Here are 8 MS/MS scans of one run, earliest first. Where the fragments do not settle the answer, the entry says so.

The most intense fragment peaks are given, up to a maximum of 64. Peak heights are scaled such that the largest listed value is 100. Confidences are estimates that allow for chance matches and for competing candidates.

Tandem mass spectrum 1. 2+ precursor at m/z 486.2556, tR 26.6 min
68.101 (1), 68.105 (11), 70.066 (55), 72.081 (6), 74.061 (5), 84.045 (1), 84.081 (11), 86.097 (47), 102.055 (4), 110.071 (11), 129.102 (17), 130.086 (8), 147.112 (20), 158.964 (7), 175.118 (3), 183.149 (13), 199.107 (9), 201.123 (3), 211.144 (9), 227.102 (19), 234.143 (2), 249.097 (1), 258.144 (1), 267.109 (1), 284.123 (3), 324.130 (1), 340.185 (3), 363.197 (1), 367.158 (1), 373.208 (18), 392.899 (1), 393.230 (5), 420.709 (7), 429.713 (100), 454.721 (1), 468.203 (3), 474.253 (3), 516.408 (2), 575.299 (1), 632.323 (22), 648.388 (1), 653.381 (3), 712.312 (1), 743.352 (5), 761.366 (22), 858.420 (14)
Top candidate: unknown
Observed mass: 970.497 Da

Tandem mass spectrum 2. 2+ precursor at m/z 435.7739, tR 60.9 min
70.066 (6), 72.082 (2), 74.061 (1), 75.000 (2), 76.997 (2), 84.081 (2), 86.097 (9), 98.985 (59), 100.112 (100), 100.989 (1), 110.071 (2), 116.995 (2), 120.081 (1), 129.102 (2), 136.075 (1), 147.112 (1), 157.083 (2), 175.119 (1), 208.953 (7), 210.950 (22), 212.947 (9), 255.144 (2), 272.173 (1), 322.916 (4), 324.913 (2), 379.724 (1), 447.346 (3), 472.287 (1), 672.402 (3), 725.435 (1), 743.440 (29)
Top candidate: no reliable match
Observed mass: 869.533 Da

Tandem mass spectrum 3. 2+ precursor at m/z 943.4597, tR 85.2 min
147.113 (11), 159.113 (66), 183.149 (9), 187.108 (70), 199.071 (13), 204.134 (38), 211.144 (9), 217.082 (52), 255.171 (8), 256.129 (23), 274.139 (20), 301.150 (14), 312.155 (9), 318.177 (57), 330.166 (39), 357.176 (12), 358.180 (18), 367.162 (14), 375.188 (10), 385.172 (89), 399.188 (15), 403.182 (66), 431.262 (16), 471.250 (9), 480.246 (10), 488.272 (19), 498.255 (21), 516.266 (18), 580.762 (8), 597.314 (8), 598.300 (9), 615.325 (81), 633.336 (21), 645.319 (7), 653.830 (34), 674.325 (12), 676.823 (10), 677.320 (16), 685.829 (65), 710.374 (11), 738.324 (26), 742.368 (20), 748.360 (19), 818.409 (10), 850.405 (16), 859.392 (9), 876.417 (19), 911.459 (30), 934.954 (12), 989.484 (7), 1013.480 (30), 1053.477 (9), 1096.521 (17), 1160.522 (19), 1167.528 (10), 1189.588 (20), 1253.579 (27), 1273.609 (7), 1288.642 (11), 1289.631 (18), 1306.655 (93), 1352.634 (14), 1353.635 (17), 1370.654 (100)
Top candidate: none found
Observed mass: 1884.905 Da

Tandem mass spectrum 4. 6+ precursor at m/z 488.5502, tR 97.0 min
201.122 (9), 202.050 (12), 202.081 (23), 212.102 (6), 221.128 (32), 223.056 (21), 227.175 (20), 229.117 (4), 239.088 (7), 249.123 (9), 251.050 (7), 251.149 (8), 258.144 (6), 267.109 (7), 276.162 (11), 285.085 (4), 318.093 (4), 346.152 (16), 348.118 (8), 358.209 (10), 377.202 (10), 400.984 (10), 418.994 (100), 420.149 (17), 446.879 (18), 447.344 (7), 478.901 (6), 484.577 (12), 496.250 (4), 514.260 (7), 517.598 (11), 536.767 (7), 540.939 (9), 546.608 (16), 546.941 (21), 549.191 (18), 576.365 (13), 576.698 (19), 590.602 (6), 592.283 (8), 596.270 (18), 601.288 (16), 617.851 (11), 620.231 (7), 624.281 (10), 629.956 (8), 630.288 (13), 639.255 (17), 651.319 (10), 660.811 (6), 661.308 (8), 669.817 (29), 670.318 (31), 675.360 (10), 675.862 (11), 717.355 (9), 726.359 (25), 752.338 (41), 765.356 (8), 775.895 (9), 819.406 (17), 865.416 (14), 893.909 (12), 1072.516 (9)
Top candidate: no peptide assigned
Observed mass: 2925.258 Da

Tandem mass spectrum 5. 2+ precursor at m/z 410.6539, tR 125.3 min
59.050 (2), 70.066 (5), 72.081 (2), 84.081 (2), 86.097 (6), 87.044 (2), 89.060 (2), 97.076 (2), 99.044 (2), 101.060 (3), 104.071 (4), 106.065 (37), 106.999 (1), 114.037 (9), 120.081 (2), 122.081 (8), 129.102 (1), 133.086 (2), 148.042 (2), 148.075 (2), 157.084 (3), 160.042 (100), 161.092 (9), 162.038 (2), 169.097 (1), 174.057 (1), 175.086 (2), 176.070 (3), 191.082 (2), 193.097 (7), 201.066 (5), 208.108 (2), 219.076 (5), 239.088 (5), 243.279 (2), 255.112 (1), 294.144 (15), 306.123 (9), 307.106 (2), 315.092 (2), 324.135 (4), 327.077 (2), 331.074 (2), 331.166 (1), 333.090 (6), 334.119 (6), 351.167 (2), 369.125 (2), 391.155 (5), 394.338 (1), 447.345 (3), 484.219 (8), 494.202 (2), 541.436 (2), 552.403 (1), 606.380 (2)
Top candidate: unassigned
Observed mass: 819.293 Da

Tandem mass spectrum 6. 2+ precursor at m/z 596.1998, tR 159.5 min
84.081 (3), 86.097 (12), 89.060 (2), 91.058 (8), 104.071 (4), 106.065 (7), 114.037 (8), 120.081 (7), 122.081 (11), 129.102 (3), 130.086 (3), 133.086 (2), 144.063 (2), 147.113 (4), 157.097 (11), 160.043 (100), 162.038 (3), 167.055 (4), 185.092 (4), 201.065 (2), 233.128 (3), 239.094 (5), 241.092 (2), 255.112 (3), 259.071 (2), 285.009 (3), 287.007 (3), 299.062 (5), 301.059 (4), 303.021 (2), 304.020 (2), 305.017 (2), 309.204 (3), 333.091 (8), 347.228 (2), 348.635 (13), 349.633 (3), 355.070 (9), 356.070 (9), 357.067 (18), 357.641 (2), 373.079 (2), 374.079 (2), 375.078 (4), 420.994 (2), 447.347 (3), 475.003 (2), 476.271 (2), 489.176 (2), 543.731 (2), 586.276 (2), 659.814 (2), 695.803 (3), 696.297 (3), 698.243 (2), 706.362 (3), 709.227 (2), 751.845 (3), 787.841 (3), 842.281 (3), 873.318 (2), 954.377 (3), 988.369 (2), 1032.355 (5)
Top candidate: none found
Observed mass: 1190.385 Da

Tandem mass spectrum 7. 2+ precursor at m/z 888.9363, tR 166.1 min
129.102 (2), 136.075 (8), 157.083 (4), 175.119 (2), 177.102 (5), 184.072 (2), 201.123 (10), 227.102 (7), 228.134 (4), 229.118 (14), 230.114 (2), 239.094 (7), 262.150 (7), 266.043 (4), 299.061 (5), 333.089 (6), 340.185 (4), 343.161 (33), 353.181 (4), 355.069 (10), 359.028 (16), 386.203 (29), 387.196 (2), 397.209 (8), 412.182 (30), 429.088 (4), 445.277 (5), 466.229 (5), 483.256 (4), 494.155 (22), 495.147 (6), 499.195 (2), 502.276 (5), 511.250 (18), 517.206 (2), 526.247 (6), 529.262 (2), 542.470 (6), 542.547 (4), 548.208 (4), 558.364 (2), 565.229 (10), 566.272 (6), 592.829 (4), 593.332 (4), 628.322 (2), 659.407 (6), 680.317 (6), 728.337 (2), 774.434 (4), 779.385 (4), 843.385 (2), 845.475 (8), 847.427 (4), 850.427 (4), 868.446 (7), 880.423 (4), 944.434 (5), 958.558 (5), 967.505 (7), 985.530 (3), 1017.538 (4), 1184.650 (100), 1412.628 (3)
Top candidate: unknown
Observed mass: 1775.858 Da

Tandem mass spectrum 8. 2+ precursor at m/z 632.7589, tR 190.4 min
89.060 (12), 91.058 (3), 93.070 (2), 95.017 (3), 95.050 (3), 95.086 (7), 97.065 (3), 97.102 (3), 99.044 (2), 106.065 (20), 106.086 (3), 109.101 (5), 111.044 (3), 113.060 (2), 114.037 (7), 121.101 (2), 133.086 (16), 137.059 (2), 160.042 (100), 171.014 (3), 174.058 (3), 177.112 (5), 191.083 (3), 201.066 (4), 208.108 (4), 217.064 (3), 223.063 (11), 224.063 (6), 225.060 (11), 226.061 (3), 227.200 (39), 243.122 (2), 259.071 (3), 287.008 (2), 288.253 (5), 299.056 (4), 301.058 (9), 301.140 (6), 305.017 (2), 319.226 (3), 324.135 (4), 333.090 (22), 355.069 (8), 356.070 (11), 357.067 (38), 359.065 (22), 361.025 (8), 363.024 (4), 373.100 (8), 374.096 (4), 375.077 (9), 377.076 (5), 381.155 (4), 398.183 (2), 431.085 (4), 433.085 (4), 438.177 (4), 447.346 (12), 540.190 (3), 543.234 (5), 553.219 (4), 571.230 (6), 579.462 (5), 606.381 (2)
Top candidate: unassigned
Observed mass: 1263.503 Da

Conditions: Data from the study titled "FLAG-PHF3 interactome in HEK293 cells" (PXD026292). Biological source: Homo sapiens. The study identifies PHF3 as a reader of the phosphorylated RNA polymerase II C-terminal domain and a regulator of transcription and mRNA stability. This dataset maps the PHF3 interactome: FLAG-tagged PHF3 was transiently expressed in HEK293T cells and immunoprecipitated with anti-FLAG beads, with empty-vector immunoprecipitations as controls, across several independent experiments. Digest: trypsin. Fragmentation was carried out by HCD, with Q Exactive as the instrument.